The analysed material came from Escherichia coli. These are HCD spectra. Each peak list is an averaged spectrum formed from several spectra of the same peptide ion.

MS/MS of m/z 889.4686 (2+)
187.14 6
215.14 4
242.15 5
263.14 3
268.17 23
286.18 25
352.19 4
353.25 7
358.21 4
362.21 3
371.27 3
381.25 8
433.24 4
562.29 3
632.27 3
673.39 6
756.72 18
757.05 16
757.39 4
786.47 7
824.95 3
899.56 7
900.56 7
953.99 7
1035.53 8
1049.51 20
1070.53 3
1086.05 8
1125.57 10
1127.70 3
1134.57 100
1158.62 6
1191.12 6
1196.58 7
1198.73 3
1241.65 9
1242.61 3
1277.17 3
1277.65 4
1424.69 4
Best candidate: EAIARLMATMKEASAGK - 0.90
PTMs: none
Theoretical neutral mass: 1776.9226 Da
Explained intensity: 11%
From protein: Large ribosomal subunit protein uL10 (rplJ, P0A7J3)
Labelled peaks: a3 at 286.18; y4 at 362.21; y5 at 433.24; y6 at 562.29; y16^2 at 824.95; b10-H2O at 1070.53